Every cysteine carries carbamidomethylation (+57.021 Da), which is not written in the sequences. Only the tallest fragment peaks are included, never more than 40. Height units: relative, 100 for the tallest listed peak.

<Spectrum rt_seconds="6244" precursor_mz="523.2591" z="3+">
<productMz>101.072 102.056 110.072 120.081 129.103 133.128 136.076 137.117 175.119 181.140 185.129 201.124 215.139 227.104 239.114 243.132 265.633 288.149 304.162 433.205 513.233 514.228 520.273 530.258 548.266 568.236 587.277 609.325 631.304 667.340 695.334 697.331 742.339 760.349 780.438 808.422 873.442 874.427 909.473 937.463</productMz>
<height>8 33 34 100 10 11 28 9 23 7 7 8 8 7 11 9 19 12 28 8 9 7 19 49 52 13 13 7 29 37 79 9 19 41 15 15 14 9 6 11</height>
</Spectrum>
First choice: RMPYFIETPEER
Conf.: 99%
Modified residues: none
Theoretical neutral mass: 1566.7501 Da
Bond coverage: 9 of 11
Organism: Homo sapiens
Residues whose order the peaks leave open: R1-M2, P3-Y4
Fragment matches: 120.081 imm F, 695.334 b5, 548.266 b4, 530.258 y4, 760.349 y6, 667.340 a5, 102.056 imm E, 631.304 y5, 304.162 y2, 136.076 imm Y, 175.119 y1, 265.633 y4++, 742.339 y6-H2O, 520.273 a4, 808.422 b6, 288.149 b2, 937.463 b7, 697.331 b11++, 513.233 y4-NH3, 243.132 int. IE, 433.205 y3, 215.139 int. IE-CO, 227.104 int. PE, 909.473 a7

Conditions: Sample source (organism): Homo sapiens. Experimental condition: material: cultured cells; method: SILAC triplex (light, medium, heavy), Q Exactive HCD DDA; mixed cell types: embryonic stem cells, embryonic stem cell-derived MSC, bone marrow-derived MSC; extract: cytosolic protein fraction; fraction: 3. Proteins were proteolysed with trypsin. Fragmentation used: HCD.